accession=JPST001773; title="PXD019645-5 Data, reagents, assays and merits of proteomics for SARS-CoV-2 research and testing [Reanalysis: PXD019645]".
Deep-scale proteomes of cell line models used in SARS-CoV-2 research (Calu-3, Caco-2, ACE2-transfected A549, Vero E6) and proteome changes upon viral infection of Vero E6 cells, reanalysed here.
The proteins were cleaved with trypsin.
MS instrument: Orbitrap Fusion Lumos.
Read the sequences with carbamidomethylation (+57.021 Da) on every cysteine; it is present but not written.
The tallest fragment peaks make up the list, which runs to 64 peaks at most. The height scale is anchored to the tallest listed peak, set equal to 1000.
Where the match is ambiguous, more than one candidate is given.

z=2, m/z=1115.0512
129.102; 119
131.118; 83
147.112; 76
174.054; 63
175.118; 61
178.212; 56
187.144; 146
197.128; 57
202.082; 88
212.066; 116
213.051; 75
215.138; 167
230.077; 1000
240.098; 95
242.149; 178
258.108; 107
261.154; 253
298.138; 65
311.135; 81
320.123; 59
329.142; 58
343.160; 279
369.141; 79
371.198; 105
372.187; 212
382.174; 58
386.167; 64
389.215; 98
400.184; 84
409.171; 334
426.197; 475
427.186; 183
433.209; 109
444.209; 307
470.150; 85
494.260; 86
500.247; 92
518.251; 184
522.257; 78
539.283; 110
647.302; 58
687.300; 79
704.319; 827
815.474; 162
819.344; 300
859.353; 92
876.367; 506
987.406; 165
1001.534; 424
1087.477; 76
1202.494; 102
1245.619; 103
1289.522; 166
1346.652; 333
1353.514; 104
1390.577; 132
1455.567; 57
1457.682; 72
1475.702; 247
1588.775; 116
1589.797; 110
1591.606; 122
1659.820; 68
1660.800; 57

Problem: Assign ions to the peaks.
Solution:
175.118 y1
242.149 b2
371.198 b3
815.474 y7
1001.534 y9
1245.619 y11
1346.652 y12
1457.682 y13-H2O
1475.702 y13
1588.775 y14
1659.820 y15

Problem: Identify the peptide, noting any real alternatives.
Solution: LQEQAALETEDGEGLQQTLR
ID confidence: 99%
Competing matches: n/a

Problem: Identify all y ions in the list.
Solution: y1, y7, y9, y11, y12, y13, y14 and y15.